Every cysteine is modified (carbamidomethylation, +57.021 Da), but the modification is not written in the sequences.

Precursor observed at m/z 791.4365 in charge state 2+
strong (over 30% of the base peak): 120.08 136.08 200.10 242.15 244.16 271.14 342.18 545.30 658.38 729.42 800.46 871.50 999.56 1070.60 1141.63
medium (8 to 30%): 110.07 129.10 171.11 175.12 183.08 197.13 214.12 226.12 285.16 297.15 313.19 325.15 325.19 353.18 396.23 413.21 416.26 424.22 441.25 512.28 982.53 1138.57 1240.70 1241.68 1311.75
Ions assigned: 175.12 y1 +R | 416.26 y3 +QL | 545.30 y4 +E | 658.38 y5 +L | 729.42 y6 +A | 800.46 y7 +A | 871.50 y8 +A | 999.56 y9 +Q | 1070.60 y10 +A | 1141.63 y11 +A | 1240.70 y12 +V | 1311.75 y13 +A | 200.10 b2 +AQ | 271.14 b3 +A | 342.18 b4 +A | 441.25 b5 +V | 512.28 b6 +A | 982.53 y9-NH3 | 183.08 b2-NH3 | 325.15 b4-NH3 | 424.22 b5-NH3 | 171.11 int(AV) | 214.12 int(AAA) | 242.15 int(QL) | 313.19 int(AAVA)
Best match: AQAAVAAQAAALEQLR
Est. probability: 0.99
Chemical formula: C67H116N22O22
Theoretical neutral mass: 1580.8635 Da
Error: -3.2 ppm
Intensity explained: 74%
Backbone bonds with an ion: 13 of 15
Taxon: Homo sapiens

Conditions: Material from Homo sapiens was analysed. Fragment ions were generated by HCD.